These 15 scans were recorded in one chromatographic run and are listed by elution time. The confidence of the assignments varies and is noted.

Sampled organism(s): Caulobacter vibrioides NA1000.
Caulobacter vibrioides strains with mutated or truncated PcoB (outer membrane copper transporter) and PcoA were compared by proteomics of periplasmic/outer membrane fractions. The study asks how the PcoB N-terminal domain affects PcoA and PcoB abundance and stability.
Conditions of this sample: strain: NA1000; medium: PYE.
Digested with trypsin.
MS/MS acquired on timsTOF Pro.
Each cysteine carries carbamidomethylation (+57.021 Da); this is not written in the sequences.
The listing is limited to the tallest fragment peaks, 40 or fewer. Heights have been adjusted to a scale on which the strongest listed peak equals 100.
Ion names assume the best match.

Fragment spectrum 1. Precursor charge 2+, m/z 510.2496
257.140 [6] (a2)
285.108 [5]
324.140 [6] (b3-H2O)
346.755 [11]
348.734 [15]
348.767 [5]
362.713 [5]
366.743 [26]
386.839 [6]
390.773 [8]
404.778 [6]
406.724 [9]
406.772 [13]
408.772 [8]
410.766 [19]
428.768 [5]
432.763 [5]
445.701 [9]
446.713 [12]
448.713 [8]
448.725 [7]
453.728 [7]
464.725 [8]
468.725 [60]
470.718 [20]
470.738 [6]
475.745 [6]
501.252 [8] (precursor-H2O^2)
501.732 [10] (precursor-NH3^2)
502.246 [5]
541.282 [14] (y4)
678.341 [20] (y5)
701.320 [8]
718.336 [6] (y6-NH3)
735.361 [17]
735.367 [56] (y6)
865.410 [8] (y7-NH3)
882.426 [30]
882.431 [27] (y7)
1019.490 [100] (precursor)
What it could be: {"HFGHQTHR": "secure, 99%"}
Chemical formula: C44H62N18O11
Matched intensity: 42%
Taxon: Caulobacter vibrioides

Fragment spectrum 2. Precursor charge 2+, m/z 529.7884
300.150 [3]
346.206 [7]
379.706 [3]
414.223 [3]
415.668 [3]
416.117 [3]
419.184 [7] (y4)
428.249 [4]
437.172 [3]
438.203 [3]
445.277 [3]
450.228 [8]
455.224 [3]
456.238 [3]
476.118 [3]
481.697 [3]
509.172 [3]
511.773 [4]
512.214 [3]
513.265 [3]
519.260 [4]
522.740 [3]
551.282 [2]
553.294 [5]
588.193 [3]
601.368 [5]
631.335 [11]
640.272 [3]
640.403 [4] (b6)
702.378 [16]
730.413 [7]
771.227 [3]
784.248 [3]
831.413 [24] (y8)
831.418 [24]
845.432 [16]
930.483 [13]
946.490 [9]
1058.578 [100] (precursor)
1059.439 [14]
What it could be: {"VKLEAVVDDA": "uncertain, 40%"}

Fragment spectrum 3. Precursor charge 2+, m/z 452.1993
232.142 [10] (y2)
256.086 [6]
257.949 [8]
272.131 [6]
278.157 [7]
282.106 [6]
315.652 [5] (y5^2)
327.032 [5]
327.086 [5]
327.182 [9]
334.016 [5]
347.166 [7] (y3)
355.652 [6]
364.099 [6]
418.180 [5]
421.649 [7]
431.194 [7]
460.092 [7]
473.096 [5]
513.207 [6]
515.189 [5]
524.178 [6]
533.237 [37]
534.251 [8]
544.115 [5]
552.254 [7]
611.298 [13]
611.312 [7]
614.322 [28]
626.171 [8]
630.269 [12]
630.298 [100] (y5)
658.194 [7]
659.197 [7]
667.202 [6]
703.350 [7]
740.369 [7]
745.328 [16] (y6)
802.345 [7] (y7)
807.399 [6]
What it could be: {"TGDPWDGR": "secure, 99%"}
Chemical formula: C38H54N12O14
Matched intensity: 34%
Taxon: Caulobacter vibrioides

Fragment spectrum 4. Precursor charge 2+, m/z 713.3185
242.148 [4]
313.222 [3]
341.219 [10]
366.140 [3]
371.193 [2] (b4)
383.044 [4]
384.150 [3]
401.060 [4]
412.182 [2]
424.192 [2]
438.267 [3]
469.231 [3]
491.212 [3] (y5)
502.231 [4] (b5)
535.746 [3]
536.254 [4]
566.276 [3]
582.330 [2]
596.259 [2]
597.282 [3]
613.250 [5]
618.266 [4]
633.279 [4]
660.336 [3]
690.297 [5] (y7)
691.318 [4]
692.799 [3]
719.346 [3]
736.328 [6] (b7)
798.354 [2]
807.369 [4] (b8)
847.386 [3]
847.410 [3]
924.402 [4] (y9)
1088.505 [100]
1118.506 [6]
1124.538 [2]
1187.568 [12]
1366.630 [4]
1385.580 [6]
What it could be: {"LGEAMYAAQQGSAE": "probable, 85%"}
Chemical formula: C59H92N16O23S
Matched intensity: 11%
Taxon: Caulobacter vibrioides

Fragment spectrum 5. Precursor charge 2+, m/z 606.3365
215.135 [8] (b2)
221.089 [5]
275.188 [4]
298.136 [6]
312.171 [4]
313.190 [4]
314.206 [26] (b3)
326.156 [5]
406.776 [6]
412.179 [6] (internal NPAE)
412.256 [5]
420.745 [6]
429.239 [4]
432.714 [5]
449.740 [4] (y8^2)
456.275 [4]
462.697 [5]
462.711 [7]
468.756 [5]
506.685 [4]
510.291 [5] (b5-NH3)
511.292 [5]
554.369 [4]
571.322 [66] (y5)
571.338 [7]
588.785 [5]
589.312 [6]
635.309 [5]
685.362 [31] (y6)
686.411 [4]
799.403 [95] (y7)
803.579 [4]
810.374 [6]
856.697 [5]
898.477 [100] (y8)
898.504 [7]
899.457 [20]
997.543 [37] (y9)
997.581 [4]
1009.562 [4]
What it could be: {"TLVVNNPAEVR": "secure, 99%"}
Chemical formula: C52H90N16O17
Matched intensity: 69%
Taxon: Caulobacter vibrioides

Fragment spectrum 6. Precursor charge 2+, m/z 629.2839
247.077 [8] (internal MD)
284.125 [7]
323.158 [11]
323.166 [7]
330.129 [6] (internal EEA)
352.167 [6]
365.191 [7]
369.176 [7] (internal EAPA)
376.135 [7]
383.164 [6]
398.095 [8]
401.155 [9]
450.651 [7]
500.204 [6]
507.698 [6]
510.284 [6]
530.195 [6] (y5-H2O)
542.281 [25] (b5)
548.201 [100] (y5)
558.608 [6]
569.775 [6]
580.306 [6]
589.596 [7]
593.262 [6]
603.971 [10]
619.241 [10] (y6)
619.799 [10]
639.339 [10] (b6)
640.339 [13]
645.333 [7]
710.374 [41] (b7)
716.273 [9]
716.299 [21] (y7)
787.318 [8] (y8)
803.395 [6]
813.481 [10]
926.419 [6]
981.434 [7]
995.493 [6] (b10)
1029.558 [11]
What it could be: {"VIEEAPAPGMDE": "probable, 85%"}
Chemical formula: C53H84N12O21S
Matched intensity: 54%
Taxon: Caulobacter vibrioides

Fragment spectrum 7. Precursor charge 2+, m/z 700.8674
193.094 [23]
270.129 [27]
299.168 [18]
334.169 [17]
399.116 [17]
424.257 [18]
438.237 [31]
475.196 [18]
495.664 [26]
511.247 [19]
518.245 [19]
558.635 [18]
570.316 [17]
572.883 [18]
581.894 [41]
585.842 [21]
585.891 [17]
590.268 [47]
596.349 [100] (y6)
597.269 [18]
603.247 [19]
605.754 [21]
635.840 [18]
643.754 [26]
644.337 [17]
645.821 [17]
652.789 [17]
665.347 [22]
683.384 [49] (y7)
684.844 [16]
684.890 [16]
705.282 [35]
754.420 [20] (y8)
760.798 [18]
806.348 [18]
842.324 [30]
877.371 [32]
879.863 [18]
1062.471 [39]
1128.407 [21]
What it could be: {"NLTGFNASPPVAGR": "uncertain, 60%"}

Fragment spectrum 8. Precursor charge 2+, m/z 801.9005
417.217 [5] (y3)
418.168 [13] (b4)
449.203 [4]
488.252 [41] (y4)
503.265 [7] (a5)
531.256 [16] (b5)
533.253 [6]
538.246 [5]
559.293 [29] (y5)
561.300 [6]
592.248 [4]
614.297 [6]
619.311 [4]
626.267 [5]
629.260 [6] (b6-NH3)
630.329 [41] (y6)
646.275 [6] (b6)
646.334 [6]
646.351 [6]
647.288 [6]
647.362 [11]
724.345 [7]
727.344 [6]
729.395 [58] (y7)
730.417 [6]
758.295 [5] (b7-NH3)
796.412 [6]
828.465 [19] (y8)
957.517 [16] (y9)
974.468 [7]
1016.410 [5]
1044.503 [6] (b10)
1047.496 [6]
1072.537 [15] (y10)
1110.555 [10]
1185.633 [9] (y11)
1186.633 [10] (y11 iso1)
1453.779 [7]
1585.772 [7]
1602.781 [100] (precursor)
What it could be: {"MTGQLDQ(deam)VVAAANQR": "secure, 99%"}
Chemical formula: C65H111N21O24S
Matched intensity: 75%
Taxon: Caulobacter vibrioides

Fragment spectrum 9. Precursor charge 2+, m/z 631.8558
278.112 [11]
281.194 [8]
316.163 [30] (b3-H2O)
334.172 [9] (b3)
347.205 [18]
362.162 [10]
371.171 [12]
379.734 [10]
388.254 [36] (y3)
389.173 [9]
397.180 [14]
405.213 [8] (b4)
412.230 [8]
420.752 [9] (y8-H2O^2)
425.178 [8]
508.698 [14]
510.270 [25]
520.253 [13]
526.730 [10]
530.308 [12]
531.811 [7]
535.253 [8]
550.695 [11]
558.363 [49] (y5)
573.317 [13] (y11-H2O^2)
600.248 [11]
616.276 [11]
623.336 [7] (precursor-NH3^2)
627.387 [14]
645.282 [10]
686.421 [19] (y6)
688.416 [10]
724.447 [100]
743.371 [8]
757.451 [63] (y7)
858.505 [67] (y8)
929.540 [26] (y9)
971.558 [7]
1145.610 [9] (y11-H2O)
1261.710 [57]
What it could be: {"VSFATAQGIIQK": "secure, 99%"}
Chemical formula: C57H95N15O17
Matched intensity: 44%
Taxon: Caulobacter vibrioides

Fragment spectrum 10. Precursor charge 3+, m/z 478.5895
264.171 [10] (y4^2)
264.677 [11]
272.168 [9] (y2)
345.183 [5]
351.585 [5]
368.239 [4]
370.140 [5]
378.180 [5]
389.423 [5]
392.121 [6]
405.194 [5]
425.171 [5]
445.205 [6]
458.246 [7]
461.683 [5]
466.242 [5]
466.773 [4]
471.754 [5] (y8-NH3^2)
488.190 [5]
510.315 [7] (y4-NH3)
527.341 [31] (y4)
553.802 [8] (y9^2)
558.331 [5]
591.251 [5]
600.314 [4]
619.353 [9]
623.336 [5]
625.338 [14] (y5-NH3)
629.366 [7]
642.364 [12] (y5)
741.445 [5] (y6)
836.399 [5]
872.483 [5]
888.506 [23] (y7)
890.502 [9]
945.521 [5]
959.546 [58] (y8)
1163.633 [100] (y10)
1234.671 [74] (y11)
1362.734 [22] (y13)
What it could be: {"AGAAGFAFVDVRPR": "secure, 99%"}
Chemical formula: C65H100N20O17
Matched intensity: 72%
Taxon: Caulobacter vibrioides

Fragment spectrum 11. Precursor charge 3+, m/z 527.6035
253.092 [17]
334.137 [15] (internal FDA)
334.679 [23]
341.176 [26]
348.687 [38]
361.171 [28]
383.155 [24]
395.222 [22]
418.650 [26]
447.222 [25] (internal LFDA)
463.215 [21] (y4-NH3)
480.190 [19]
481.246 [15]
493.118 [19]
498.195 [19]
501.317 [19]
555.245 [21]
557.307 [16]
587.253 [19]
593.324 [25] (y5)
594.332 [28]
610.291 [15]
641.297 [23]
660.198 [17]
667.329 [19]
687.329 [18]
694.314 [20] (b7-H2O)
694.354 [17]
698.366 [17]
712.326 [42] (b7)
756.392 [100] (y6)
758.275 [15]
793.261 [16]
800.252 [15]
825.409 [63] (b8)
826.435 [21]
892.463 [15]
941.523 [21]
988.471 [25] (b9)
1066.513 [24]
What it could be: {"TIDHSSAIYLFDAK": "probable, 90%"}
Chemical formula: C72H109N17O23
Matched intensity: 35%
Taxon: Caulobacter vibrioides

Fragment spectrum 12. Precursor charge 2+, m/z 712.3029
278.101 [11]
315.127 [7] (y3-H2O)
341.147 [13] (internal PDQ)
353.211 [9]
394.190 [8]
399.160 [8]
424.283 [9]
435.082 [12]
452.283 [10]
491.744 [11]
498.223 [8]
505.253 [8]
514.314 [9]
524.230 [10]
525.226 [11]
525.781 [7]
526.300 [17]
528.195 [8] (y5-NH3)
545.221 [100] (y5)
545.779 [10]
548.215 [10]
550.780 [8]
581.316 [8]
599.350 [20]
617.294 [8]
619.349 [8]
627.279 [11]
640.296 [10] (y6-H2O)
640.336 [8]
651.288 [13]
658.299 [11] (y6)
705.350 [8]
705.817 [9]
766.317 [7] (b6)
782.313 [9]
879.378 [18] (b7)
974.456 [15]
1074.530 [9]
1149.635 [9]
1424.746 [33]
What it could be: {"DLYDQMLPDQGE": "uncertain, 55%"}

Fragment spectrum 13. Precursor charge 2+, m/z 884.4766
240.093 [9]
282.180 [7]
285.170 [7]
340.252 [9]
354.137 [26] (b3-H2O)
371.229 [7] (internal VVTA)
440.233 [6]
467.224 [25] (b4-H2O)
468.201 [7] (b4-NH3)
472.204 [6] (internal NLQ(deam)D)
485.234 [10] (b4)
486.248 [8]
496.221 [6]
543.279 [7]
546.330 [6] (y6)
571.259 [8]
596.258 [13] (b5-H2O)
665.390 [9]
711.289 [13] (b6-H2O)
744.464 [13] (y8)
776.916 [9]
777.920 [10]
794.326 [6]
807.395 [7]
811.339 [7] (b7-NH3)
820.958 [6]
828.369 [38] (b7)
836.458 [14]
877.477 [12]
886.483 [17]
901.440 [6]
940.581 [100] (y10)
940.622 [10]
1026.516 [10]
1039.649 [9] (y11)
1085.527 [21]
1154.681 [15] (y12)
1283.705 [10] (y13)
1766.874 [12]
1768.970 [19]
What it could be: {"EQNLQ(deam)DVPVVVTAVGAK": "probable, 90%"}
Chemical formula: C77H130N20O27
Matched intensity: 56%
Taxon: Caulobacter vibrioides

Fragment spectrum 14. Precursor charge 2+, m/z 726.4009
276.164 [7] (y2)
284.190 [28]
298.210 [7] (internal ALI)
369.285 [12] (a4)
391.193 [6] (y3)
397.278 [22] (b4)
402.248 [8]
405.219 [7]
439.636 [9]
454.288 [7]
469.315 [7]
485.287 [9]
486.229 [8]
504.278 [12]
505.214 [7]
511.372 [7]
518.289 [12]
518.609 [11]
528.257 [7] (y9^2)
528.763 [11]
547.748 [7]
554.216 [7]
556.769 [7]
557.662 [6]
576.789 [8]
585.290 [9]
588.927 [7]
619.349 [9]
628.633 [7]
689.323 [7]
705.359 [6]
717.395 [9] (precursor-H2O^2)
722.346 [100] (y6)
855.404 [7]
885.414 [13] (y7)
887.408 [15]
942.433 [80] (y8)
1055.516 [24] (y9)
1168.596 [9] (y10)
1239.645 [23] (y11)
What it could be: {"LVALIGYPAYDTR": "secure, 99%"}
Chemical formula: C68H106N16O19
Matched intensity: 56%
Taxon: Caulobacter vibrioides

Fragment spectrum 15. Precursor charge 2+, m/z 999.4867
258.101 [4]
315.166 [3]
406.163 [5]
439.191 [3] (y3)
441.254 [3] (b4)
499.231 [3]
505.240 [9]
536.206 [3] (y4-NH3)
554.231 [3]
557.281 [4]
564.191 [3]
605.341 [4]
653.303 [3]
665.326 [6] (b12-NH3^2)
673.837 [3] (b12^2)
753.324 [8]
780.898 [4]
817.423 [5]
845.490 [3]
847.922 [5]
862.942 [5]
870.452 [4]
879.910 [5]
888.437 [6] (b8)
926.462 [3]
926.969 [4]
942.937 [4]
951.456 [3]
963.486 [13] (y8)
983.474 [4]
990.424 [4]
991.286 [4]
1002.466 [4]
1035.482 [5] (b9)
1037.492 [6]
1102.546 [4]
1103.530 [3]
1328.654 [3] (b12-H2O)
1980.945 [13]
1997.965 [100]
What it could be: {"SQKPGQDFFPLTVNYQE": "uncertain, 55%"}